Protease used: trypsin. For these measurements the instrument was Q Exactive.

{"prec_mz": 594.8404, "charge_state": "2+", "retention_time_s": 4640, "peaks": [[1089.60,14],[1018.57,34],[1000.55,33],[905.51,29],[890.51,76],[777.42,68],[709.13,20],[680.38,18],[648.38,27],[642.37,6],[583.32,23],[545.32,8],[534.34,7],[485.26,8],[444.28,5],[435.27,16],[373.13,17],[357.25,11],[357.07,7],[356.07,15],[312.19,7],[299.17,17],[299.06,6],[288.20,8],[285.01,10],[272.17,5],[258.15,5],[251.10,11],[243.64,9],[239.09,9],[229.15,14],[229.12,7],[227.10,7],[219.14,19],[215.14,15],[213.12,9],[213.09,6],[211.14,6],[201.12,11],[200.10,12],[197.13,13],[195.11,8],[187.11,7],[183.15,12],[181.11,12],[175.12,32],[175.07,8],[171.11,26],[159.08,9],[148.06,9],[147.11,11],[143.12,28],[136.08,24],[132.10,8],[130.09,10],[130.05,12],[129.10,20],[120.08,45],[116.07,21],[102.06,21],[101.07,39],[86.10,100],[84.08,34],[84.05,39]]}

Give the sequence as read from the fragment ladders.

Since the precursor at m/z 594.8404 has charge 2+, its neutral mass is 1187.666 Da.

y fragments, read from the C-terminus, starting with one water and one proton (19.018):
y1 175.12: +156.10 = R
y2 288.20: +113.08 = L/I
y3 435.27: +147.07 = F
y4 534.34: +99.07 = V
y5 648.38: +114.04 = N
y6 777.42: +129.04 = E
y7 890.51: +113.09 = L/I
y8 1018.57: +128.06 = Q
y9 1089.60: +71.03 = A
Last y -> MH+ (whole peptide): 99.07 = V

Start at 1.007 (a proton) and follow the b series from the N-terminus:
b2 171.11: +170.10 = a mass that would fit A + V, or G + L/I
b3 299.17: +128.06 = Q

The peptide comes out as VAQLENVFIR, calculated mass 1187.666 Da. The ladders do not distinguish L from I.

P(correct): 99%
Identified fragments: imm. E-H2O 84.05, imm. L/I 86.10, imm. Q 101.07, imm. E 102.06, imm. F 120.08, a2 143.12, b2 171.11, y1 175.12, int(AQ) 200.10, y2 288.20, b3 299.17, y3 435.27, y4 534.34, y5 648.38, y6 777.42, y7 890.51, y8-H2O 1000.55, y8 1018.57, y9 1089.60